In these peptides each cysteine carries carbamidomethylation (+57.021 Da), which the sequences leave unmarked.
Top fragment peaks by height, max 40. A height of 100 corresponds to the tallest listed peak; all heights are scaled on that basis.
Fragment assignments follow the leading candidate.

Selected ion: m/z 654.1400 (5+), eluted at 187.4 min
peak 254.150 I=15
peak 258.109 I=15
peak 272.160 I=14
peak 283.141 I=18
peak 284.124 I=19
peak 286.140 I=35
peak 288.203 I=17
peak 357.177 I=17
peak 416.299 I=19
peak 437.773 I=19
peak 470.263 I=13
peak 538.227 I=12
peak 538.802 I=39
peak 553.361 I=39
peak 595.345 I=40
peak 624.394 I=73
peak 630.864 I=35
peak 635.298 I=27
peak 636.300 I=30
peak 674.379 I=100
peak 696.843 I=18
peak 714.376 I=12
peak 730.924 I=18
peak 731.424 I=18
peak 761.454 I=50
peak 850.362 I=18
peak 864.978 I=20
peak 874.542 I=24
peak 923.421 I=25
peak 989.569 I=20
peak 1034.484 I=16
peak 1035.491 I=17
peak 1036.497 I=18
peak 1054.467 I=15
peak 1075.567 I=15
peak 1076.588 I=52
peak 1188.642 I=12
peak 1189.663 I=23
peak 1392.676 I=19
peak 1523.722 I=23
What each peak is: 288.203 -> y2 +LR | 416.299 -> y3 +K | 553.361 -> y4 +H | 624.394 -> y5 +A | 761.454 -> y6 +H | 874.542 -> y7 +L | 437.773 -> y7^2 | 989.569 -> y8 +D | 1076.588 -> y9 +S | 538.802 -> y9^2 | 595.345 -> y10^2 +L | 630.864 -> y11^2 +A | 674.379 -> y12^2 +S | 730.924 -> y13^2 +L | 286.140 -> b3 +VAD | 357.177 -> b4 +A | 470.263 -> b5 +L | 1392.676 -> b14 | 696.843 -> b14^2 | 1523.722 -> b15 +M | 254.150 -> int ALS-H2O | 258.109 -> int ADA | 272.160 -> int ALS | 283.141 -> int PNA | 731.424 -> y13^2 13C
Assignment: VADALTNAVAHVDDMPNALSALSDLHAHKLR with an M+1 precursor [45%]; alternatively VADALTNAVAHVDDMPN(+0.98)ALSALSDLHAHKLR [45%]
Protein: Hemoglobin subunit alpha (HBA1, P69905)
Organism: Homo sapiens
Measured neutral mass: 3265.664 Da (M+1 peak)

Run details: Organism: Homo sapiens. Experimental condition: material: colon mucosa biopsy (sigmoid); clinical group: ulcerative colitis (non-inflamed tissue); method: nanoLC C18, Q Exactive Plus, positive DDA, label-free. Peptides were generated by digestion with trypsin. Precursors were fragmented using HCD.